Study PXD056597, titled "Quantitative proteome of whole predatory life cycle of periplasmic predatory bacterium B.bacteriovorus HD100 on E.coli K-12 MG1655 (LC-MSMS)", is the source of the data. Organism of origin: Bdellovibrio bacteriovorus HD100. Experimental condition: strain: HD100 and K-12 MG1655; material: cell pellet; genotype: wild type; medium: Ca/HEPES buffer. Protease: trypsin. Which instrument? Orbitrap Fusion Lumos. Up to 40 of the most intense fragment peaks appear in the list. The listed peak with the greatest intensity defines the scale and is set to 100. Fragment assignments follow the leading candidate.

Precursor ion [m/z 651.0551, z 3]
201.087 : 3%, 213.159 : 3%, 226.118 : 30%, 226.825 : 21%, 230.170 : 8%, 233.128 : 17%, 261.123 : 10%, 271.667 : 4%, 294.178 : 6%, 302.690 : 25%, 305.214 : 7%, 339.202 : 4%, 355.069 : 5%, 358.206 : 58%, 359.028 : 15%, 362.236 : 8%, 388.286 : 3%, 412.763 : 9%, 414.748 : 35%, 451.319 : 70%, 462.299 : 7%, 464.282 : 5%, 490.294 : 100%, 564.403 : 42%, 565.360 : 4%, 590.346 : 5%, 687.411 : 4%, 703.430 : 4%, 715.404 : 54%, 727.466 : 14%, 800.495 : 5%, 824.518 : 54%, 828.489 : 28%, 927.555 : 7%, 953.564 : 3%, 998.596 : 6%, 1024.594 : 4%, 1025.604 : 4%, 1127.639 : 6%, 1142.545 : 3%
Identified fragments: y1 451.319; y2 564.403; y3 727.466; y4 824.518; y4 2+ 412.763; y5 953.564; y6 1024.594; b1 362.236; b2 490.294; b4 715.404; b5 828.489; b6 927.555; b7 998.596; b8 1127.639; a2 462.299; a4 687.411; a5 800.495; internal AE 201.087; internal LV 213.159; internal QP 226.118; internal PY-CO 233.128; internal PY 261.123; internal PQL 339.202; intact tag 305.214; y6 isotope 1025.604
Sequence: [TMTpro]-GQPQLVAEPYLK[TMTpro]
Confidence: 99%
Matched intensity: 71%; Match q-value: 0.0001; From protein: Tetratricopeptide repeat protein (Bd3409, Q6MHX5); Residues: 787-798; Neutral mass: 1950.143 Da; Order not fixed by the main ion series: P3-Q4